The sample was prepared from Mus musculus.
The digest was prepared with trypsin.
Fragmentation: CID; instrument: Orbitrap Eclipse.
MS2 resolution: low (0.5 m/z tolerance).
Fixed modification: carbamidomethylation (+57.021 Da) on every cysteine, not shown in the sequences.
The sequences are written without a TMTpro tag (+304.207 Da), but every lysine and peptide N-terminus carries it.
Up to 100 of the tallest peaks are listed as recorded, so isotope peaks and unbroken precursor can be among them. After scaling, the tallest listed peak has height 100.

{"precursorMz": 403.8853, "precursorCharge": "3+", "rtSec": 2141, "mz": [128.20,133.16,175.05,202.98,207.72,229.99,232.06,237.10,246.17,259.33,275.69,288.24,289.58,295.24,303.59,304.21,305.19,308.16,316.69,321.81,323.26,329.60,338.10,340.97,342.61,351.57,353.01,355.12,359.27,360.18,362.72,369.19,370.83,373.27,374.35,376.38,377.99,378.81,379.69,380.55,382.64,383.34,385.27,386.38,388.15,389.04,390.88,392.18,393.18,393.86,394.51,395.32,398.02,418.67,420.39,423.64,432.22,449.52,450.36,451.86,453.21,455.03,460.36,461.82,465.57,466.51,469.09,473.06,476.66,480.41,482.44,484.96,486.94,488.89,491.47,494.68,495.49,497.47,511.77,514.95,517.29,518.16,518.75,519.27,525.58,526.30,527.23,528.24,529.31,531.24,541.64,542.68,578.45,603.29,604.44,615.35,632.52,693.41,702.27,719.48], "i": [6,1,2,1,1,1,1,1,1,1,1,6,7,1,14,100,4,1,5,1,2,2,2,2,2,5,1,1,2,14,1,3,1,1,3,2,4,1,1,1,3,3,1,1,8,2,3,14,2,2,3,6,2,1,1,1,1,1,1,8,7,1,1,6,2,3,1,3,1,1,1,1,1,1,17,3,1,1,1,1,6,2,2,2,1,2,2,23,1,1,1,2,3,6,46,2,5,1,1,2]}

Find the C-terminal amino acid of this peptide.
Arginine, symbol R.

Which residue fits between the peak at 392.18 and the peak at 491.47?
A residue mass of 99.07, that of valine (V), matches the observed gap of 99.29.

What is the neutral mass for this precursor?
Take the m/z, subtract 1.00728, multiply what remains by 3, and you get 1208.634 Da.

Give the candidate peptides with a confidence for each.
* SVSDNDIR | firm

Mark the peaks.
y2 at 288.24, y5^2 at 316.69, y6^2 at 360.18, b1 at 392.18, b1+i at 393.18, b6^2 at 461.82, b2 at 491.47, y4 at 517.29, y4+i at 518.16, b3 at 578.45, y5 at 632.52

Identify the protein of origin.
Transitional endoplasmic reticulum ATPase (Vcp, Q01853), residues 746 to 753.